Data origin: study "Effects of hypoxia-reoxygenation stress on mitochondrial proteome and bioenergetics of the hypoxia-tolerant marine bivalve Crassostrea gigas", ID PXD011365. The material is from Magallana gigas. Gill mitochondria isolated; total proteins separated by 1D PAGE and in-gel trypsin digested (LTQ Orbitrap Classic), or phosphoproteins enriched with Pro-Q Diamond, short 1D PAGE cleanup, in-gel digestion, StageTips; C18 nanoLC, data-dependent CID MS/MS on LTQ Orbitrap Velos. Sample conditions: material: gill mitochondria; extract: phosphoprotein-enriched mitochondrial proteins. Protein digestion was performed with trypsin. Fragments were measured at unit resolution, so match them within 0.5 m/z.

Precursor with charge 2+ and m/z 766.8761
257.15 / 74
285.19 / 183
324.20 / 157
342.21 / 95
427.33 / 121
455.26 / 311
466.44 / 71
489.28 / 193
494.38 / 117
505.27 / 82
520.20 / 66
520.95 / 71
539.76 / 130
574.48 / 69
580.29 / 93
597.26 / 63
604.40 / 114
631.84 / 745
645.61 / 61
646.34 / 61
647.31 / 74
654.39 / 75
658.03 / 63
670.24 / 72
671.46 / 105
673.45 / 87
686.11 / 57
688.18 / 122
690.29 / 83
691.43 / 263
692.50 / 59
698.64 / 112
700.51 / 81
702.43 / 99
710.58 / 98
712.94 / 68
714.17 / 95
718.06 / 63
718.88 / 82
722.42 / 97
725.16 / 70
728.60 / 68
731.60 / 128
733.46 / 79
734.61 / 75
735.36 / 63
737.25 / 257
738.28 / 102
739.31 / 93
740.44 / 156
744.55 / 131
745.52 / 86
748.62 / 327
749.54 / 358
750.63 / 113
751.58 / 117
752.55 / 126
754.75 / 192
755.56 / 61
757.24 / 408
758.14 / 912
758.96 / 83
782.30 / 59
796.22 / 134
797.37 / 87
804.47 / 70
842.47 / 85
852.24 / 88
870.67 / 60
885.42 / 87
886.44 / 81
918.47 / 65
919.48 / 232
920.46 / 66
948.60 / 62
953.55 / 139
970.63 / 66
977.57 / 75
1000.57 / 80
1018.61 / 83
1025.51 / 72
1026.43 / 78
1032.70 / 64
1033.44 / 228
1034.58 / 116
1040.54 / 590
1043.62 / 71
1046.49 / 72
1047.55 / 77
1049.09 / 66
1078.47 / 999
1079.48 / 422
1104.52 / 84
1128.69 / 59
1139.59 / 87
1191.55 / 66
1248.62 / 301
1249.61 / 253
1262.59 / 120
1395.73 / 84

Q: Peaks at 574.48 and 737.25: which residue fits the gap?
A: The spacing of 162.77 matches tyrosine (Y), whose residue mass is 163.06.

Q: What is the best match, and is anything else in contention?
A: HFGLPEDYAQLSR (confidence 99%)

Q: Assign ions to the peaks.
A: 257.15 [a2] | 285.19 [b2] | 324.20 [b3-H2O] | 342.21 [b3] | 455.26 [b4] | 539.76 [y9++] | 574.48 [y5] | 698.64 [y12++] | 737.25 [y6] | 738.28 [y6 13C] | 758.14 [parent-H2O++] | 796.22 [b7] | 797.37 [b7 13C] | 852.24 [y7] | 1078.47 [y9] | 1079.48 [y9 13C] | 1191.55 [y10] | 1248.62 [y11] | 1249.61 [y11 13C] | 1395.73 [y12]

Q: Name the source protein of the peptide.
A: Deleted in malignant brain tumors 1 protein (A0A8W8NNA0), residues 1392 to 1404.

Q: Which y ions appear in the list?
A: y5, y6, y7, y9, y10, y11 and y12.